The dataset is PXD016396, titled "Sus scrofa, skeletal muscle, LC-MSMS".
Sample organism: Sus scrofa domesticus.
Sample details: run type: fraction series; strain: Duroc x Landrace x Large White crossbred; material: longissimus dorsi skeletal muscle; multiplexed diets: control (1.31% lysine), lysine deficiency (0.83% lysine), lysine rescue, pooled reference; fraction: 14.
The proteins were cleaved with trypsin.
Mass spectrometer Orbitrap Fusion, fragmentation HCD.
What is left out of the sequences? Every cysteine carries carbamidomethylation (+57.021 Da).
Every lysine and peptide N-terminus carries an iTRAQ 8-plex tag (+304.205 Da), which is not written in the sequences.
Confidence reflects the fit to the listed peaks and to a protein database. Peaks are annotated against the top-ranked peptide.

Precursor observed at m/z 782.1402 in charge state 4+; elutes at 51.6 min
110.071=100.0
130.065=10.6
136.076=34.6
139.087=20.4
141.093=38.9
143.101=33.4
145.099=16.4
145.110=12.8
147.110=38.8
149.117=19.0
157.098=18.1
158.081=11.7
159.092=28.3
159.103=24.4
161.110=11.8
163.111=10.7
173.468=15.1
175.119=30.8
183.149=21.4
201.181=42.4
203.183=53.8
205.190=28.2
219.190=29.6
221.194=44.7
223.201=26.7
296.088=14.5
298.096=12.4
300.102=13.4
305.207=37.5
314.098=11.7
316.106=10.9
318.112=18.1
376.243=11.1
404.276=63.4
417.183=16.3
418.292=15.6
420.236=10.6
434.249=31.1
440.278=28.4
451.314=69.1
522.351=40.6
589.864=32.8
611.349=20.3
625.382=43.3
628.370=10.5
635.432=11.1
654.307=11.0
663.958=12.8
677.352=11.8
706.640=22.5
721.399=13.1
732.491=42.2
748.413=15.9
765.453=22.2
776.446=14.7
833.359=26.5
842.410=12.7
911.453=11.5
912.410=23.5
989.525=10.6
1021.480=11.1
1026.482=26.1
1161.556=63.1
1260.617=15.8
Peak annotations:
m/z 451.314: y1
m/z 522.351: y2
m/z 635.432: y3
m/z 732.491: y4
m/z 434.249: b1
m/z 677.352: b3
m/z 911.453: b5
m/z 1026.482: b6
m/z 833.359: b12^2
m/z 706.640: b15^3
m/z 110.071: imm. H
m/z 136.076: imm. Y
m/z 159.092: imm. W
Best candidate: EWGYADHNGPD[Dehydrated]HWHELYPIAK (65%) or EWGYADHNGPDHWHE[Dehydrated]LYPIAK (10%)
Observed mass: 3124.532 Da